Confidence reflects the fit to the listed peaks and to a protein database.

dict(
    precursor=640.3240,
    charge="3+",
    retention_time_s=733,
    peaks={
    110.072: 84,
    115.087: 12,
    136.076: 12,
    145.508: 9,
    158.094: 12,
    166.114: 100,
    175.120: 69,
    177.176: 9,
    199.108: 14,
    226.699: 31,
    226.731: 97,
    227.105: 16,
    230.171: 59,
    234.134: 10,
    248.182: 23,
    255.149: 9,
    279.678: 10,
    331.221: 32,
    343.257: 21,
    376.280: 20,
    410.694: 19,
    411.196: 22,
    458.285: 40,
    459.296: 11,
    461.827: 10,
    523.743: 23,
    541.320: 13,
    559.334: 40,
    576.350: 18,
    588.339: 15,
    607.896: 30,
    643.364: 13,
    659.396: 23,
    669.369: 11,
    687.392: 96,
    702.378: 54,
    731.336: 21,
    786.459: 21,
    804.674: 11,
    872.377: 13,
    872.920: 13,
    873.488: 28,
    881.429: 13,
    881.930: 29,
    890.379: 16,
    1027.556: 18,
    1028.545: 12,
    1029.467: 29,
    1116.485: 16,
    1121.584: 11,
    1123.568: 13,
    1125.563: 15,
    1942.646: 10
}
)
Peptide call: [TMT6plex]-IDTQVSPEEMNDRR (0.99)
Molecular formula: C75[13C]4H132N23[15N]O29S
Calculated mass: 1917.9417 Da
Bonds covered: 9 of 13
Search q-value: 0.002
Peak assignments: 166.114: y2^2+, 687.392: b4, 175.120: y1, 230.171: tag ion, 559.334: b3, 458.285: b2, 331.221: y2, 1029.467: y8-17, 873.488: b6, 523.743: y8^2+, 659.396: a4, 343.257: b1, 731.336: y12^2+, 786.459: b5, 410.694: y6^2+, 227.105: int PE, 1116.485: y9-17, 199.108: int PE-28, 541.320: b3-18, 872.920: b13^2+, 158.094: y1-17, 459.296: b2 isotope, 669.369: b4-18

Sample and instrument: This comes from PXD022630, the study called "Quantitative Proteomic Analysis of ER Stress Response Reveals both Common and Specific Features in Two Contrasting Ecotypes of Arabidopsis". Sample source (organism): Arabidopsis thaliana. Experimental condition: material: whole seedlings. The proteins had been digested by trypsin. Setup: Q Exactive, HCD.